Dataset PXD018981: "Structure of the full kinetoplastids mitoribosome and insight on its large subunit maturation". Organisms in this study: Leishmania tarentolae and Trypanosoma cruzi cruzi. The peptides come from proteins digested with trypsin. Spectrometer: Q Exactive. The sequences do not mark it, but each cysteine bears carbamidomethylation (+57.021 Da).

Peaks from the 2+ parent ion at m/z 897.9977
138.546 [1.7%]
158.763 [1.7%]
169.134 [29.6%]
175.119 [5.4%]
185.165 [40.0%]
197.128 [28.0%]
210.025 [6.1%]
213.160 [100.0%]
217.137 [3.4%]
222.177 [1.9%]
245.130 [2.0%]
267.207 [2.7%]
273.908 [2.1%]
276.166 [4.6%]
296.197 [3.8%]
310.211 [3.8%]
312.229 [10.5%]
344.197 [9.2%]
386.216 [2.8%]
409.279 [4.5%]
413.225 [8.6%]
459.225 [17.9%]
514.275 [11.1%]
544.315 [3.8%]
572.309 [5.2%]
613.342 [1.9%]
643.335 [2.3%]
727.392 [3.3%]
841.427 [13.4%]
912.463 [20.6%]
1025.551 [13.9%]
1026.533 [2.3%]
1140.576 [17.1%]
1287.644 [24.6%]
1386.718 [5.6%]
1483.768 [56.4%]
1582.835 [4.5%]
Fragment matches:
- b2, 213.160
- y13, 1483.768
- a2, 185.165
- int VP-CO, 169.134
- int VP, 197.128
- y11, 1287.644
- y8, 912.463
- int PVFD, 459.225
- y10, 1140.576
- y9, 1025.551
- y7, 841.427
- y4, 514.275
- b3, 312.229
- int PVF, 344.197
- y3, 413.225
- y12, 1386.718
- y1, 175.119
- int PVFDL, 572.309
- y2, 276.166
- y14, 1582.835
- b4, 409.279
- int VVP, 296.197
- y6, 727.392
- y5, 613.342
First choice: IVVPVFDLANNVTHTR (near certain)
Mods: none; Theoretical neutral mass: 1793.9788 Da; Precursor error: +1.1 ppm; Protein match: Large ribosomal subunit protein uL4m (LtaPh_1112600, A0A640KBE3); Location: 112-127; Observed mass: 1793.981 Da